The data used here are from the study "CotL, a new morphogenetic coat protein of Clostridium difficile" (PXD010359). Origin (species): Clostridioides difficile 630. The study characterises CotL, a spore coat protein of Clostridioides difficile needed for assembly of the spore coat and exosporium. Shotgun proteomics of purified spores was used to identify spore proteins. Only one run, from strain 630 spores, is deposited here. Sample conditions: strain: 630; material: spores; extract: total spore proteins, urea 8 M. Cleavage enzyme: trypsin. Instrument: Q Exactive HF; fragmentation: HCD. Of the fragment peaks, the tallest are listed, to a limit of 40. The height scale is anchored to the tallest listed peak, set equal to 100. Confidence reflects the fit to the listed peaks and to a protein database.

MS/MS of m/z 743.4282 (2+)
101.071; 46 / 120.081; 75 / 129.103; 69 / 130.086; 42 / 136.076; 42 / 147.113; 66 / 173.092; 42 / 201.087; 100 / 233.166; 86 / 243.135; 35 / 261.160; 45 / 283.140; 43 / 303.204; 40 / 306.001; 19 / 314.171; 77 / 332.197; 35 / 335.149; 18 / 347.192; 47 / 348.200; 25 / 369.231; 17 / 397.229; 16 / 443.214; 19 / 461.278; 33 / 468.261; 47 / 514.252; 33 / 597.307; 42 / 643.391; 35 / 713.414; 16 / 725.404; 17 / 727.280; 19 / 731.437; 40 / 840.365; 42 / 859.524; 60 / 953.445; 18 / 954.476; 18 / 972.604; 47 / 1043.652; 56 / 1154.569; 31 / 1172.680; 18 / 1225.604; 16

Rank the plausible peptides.
AELEAIKESIVGVK
Conf.: very strong
Also possible: none close

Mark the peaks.
y1 147.11, y3 303.20, y7 731.44, y8 859.52, y9 972.60, y10 1043.65, y11 1172.68, y12++ 643.39, b2 201.09, b3 314.17, b4 443.21, b5 514.25, y1-H2O 129.10, y1-NH3 130.09, y7-H2O 713.41, b9-NH3 954.48, a2 173.09, internal EL 243.14

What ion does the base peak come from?
Ion: b2. m/z: 201.087. Corresponds to the first 2 residues (AE), charge 1+.

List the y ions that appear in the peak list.
y1, y3, y7, y8, y9, y10, y11 and y12.

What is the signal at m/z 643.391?
Ion y12++ is the peak at m/z 643.391: the last 12 residues (LEAIKESIVGVK), charge 2+.